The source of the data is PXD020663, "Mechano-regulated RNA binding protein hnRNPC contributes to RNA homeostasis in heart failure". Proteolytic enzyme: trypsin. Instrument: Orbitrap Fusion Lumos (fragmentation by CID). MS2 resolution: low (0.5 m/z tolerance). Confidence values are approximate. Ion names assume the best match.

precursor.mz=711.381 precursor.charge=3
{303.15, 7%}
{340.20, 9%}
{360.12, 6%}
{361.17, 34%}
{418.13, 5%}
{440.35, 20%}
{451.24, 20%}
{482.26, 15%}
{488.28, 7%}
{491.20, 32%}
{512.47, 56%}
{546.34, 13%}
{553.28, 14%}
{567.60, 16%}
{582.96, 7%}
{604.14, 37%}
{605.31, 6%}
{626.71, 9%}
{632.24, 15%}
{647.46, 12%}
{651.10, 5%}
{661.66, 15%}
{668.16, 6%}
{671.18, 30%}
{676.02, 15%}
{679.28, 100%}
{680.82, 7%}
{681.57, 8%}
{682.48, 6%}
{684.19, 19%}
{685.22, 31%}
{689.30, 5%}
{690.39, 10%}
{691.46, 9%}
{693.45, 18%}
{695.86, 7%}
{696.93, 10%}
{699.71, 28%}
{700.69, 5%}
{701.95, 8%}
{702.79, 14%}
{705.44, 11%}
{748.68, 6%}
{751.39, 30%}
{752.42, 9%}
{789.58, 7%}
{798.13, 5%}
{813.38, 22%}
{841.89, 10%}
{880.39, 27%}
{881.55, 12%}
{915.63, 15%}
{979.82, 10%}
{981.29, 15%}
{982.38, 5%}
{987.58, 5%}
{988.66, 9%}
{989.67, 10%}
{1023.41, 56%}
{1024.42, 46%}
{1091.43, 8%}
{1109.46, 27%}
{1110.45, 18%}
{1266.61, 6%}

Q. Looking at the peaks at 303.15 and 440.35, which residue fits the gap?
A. Taking the difference yields 137.20, in agreement with histidine (H), residue mass 137.06.

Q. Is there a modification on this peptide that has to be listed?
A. Yes. Reportable: a TMTpro tag on the N-terminus.

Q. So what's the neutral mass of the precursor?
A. 2131.121 Da; that is (m/z − 1.00728) times 3.

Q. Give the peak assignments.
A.
303.15	y2
440.35	y3
553.28	y4
684.19	y5
813.38	y6
1023.41	y8
512.47	y8^2
626.71	y10^2
491.20	b1
751.39	b3
880.39	b4
981.29	b5
1109.46	b6
915.63	b12^2
979.82	b13^2
1091.43	b6-H2O
604.14	b2 or b7^2
705.44	p-H2O^3
752.42	b3+i
881.55	b4+i
982.38	b5+i
1024.42	y8+i
1110.45	b6+i

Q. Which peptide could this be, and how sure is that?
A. (tmtpro)-WLFETQPLEMIHQR (very high, 99%)

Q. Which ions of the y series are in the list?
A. y2, y3, y4, y5, y6, y8 and y10.

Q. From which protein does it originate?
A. Xin actin-binding repeat-containing protein 1 (XIRP1, Q702N8), residues 552 to 565.

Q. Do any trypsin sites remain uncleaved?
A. The peptide contains none.